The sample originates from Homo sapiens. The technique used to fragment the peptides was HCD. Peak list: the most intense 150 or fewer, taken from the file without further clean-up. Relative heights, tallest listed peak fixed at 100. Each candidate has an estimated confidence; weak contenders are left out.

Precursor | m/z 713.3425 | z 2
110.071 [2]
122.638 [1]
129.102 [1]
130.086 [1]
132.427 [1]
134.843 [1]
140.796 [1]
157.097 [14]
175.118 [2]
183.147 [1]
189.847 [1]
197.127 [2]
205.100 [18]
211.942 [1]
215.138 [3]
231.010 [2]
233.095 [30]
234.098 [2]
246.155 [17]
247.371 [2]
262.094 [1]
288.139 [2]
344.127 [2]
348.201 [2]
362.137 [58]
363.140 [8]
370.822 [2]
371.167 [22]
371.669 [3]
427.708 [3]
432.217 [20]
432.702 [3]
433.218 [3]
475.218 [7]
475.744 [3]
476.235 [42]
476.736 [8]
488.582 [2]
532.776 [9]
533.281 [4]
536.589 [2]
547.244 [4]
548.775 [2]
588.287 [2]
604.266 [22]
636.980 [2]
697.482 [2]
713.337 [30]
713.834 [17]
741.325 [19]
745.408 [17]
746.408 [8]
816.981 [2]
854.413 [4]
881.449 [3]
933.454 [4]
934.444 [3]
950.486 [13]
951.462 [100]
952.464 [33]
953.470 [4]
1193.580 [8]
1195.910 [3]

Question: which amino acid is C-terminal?
Arginine, R.

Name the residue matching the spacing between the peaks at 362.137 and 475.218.
Spacing 113.081 -> leucine or isoleucine (L/I), residue mass 113.084.

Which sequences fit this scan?
TMEIPIHGN[Deamidated]GEAR - confident, 99%

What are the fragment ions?
110.071 is immonium H, 175.118 is y1, 205.100 is a2, 233.095 is b2, 234.098 is b2 13C, 246.155 is y2, 344.127 is b3-H2O, 348.201 is int. PIH, 362.137 is b3, 363.140 is b3 13C, 371.167 is y7²⁺, 371.669 is y7²⁺ 13C, 427.708 is y8²⁺, 432.217 is y4, 433.218 is y4 13C, 475.218 is b4, 476.235 is y9²⁺, 476.736 is y9²⁺ 13C, 532.776 is y10²⁺, 533.281 is y10²⁺ 13C, 547.244 is y5, 588.287 is y11-H2O²⁺, 604.266 is y6, 713.337 is prec²⁺, 713.834 is prec²⁺ 13C, 741.325 is y7, 854.413 is y8, 933.454 is y9-H2O, 951.462 is y9, 952.464 is y9 13C, 953.470 is y9 13C2, 1193.580 is y11

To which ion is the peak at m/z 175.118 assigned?
At m/z 175.118 the ion is y1, which denotes the last residue (R), charge 1+.